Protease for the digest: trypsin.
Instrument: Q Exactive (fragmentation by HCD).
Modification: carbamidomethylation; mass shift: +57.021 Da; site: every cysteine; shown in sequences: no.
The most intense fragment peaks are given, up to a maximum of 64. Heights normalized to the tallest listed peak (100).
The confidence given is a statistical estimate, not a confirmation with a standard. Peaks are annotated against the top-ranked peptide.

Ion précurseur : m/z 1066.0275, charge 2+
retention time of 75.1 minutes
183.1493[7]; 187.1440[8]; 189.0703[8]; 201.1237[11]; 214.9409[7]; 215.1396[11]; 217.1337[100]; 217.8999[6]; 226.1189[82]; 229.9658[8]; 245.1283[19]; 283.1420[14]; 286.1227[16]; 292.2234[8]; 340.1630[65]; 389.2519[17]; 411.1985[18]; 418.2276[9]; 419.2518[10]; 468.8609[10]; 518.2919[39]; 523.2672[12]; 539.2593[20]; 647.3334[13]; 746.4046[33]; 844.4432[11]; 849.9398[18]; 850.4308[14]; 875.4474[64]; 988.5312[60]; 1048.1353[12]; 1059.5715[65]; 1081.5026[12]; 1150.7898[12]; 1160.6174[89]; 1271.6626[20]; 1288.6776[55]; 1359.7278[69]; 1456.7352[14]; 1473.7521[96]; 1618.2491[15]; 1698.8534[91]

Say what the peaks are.
389.2519 = y(3) +TIR, 518.2919 = y(4) +E, 647.3334 = y(5) +E, 746.4046 = y(6) +V, 875.4474 = y(7) +E, 988.5312 = y(8) +I, 1059.5715 = y(9) +A, 1160.6174 = y(10) +T, 1288.6776 = y(11) +Q, 1359.7278 = y(12) +A, 1473.7521 = y(13) +N, 1698.8534 = y(15) +PQ, 849.9398 = y(15)++, 189.0703 = b(2) +GM, 286.1227 = b(3) +P, 1271.6626 = y(11)-NH3, 1456.7352 = y(13)-NH3, 187.1440 = internal TI-CO, 215.1396 = internal TI, 217.1337 = internal PF-CO, 226.1189 = internal PQ, 245.1283 = internal PF, 340.1630 = internal PQN, 411.1985 = internal PQNA, 539.2593 = internal PQNAQ

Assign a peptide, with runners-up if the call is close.
GMPFPQNAQTAIEVEETIR, confident, 99%

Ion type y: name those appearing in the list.
y3, y4, y5, y6, y7, y8, y9, y10, y11, y12, y13 and y15.

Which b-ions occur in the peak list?
b2 and b3.

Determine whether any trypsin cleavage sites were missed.
No.